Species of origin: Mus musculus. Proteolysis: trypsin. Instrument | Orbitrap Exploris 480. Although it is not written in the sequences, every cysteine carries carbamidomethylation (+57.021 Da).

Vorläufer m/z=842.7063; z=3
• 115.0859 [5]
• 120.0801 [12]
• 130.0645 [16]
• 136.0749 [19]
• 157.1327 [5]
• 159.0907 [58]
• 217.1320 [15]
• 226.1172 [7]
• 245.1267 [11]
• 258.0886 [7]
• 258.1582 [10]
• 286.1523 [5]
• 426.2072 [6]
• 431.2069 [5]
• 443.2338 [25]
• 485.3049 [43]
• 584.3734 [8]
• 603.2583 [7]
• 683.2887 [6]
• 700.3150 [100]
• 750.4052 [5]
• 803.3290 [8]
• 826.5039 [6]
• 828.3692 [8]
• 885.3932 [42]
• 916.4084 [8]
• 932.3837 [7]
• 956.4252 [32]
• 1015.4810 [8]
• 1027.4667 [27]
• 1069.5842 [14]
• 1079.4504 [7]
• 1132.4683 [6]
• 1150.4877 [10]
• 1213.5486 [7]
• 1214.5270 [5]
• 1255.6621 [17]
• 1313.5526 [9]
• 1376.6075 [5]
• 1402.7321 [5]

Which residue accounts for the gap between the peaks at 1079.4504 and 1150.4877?
Gap: 71.0373 | Match: alanine (A) | Residue mass: 71.0371

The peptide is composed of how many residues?
Number of residues: 23.

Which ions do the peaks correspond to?
443.2338 y5; 603.2583 y6; 700.3150 y7; 828.3692 y8; 885.3932 y9; 956.4252 y10; 1027.4667 y11; 1213.5486 y12; 1376.6075 y13; 286.1523 b2; 932.3837 b8; 1079.4504 b9; 1150.4877 b10; 1313.5526 b11; 426.2072 y5-NH3; 683.2887 y7-NH3; 1132.4683 b10-H2O; 258.1582 a2; 226.1172 QP internal; 258.0886 PC internal; 120.0801 immonium F; 136.0749 immonium Y; 159.0907 immonium W

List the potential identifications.
WVDGSSWNFAYWAAGQPCPGGGR
Reliability: 99%
Another precursor seems to contribute: ALPFWNEEIVPQIK [z=2] - 485.3049 y4; 584.3734 y5; 1069.5842 y9; 1255.6621 y10; 1402.7321 y11